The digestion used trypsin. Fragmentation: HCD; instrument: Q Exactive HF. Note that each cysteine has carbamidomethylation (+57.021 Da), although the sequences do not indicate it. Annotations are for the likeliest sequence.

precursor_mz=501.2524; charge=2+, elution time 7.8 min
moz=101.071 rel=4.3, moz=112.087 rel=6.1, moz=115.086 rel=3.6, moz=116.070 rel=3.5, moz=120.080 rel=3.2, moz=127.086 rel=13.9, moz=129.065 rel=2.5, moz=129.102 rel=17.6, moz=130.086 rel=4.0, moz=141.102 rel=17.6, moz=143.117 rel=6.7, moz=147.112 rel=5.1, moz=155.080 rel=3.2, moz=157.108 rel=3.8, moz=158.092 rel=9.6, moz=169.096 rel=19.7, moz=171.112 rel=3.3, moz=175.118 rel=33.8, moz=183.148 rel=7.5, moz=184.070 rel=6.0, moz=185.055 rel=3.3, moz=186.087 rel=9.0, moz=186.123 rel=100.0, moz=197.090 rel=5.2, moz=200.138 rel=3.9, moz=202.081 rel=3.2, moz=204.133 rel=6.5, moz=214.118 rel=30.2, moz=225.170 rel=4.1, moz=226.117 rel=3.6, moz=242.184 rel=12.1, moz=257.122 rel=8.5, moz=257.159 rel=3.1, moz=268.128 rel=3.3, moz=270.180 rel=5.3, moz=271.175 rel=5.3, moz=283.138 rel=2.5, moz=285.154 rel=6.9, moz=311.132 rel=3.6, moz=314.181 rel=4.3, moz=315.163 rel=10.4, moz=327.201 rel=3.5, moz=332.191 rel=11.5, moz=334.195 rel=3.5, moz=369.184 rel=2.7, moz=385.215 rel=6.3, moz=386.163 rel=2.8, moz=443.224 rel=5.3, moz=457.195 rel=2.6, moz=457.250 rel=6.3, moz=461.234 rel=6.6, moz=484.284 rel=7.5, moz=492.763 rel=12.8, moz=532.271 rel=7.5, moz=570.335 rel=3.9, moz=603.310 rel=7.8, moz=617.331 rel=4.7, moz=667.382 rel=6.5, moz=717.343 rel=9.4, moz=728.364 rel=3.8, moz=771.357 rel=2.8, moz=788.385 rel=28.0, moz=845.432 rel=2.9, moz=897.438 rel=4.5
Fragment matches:
- 147.112: y1
- 204.133: y2
- 332.191: y3
- 461.234: y4
- 532.271: y5
- 603.310: y6
- 717.343: y7
- 788.385: y8
- 214.118: b2
- 285.154: b3
- 129.102: y1-H2O
- 130.086: y1-NH3
- 314.181: y3-H2O
- 315.163: y3-NH3
- 443.224: y4-H2O
- 771.357: y8-NH3
- 197.090: b2-NH3
- 268.128: b3-NH3
- 186.123: a2
- 257.159: a3
- 143.117: int VA-CO
- 158.092: int AN-CO
- 171.112: int VA
- 186.087: int AN
- 257.122: int ANA
- 386.163: int NAAE
- 101.071: Imm-Q
Assignment: NVANAAEQGK [near certain]
Modified residues: none
Theoretical neutral mass: 1000.4938 Da
Precursor error: -3.5 ppm
Bond coverage: 8 of 9
Observed mass: 1000.490 Da
Residues the ladder does not order: N1-V2